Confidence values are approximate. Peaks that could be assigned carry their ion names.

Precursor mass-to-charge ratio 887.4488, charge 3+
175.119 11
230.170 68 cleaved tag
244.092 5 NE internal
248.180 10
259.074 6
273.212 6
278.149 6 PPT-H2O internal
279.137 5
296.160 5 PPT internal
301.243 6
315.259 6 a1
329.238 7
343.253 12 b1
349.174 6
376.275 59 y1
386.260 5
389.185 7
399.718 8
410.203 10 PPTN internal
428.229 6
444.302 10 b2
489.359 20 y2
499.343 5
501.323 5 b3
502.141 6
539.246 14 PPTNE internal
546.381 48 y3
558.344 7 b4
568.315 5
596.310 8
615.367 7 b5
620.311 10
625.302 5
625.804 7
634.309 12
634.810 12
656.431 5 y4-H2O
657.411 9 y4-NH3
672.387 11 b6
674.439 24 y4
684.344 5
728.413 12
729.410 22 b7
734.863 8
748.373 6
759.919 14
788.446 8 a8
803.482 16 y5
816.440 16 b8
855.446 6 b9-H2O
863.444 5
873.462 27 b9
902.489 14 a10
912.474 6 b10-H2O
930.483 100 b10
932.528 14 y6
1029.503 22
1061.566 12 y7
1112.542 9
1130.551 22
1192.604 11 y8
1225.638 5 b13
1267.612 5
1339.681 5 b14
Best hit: (+229.16)-LTGGGGGSGGPPTNEMEEEQGLK(+229.16) - 0.99
PTMs: a TMT 6/10/11-plex tag on the N-terminus and a TMT 6/10/11-plex tag on K23 | Calculated monoisotopic mass: 2659.3165 Da | Explained intensity: 69% | Cleavages seen: 20 of 22 | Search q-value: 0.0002 | Protein: Presenilin homolog (Psn, O02194) | Protein's organism: Drosophila melanogaster

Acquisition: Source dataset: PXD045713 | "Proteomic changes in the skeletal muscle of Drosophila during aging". Taxon: Drosophila melanogaster. Digest: trypsin. The spectra come from Orbitrap Fusion, and fragmentation was by HCD.